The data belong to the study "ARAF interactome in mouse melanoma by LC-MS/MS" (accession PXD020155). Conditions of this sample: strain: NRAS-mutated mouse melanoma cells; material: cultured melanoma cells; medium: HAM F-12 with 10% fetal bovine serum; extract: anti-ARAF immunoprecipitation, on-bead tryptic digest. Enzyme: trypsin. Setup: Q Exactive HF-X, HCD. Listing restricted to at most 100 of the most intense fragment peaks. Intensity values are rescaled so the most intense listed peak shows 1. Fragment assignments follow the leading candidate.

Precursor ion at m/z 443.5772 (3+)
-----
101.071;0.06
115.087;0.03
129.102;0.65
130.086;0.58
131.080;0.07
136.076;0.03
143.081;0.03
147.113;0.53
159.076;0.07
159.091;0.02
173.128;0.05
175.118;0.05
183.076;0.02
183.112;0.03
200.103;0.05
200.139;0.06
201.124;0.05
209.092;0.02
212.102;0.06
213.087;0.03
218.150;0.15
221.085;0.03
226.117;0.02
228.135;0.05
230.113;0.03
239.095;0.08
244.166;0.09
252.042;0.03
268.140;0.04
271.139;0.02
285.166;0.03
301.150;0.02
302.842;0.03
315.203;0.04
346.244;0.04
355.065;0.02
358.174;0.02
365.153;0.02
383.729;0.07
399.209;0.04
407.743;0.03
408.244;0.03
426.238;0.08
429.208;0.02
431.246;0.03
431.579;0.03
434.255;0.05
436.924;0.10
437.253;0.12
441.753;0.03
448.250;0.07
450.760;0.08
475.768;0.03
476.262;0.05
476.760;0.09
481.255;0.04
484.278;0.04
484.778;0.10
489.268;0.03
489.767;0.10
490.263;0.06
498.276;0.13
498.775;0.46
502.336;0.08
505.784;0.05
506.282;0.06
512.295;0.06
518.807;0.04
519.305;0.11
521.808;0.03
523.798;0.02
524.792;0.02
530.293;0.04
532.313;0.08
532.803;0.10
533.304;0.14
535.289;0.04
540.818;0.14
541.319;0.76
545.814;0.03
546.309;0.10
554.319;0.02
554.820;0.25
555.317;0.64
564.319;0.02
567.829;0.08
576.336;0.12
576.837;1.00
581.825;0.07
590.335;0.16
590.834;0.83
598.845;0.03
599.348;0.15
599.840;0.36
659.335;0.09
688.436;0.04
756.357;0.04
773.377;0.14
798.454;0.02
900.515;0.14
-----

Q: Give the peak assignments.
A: 147.113 is y1, 218.150 is y2, 346.244 is y3, 502.336 is y5, 688.436 is y7, 900.515 is y9, 450.760 is y9^2, 159.076 is b2, 230.113 is b3, 301.150 is b4, 429.208 is b5, 129.102 is y1-H2O, 130.086 is y1-NH3, 200.139 is y2-H2O, 201.124 is y2-NH3, 441.753 is y9-H2O^2, 505.784 is y10-H2O^2, 506.282 is y10-NH3^2, 212.102 is b3-H2O, 131.080 is a2, 101.071 is immonium Q

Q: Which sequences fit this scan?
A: ASAAQPDSVGVKAK
Assignment confidence: 99%
Likely interfering peptide: LNESQAPK, 2+, precursor 443.73. Ions: 228.135 is b2, 244.166 is y2, 315.203 is y3, 530.293 is y5, 659.335 is y6, 773.377 is y7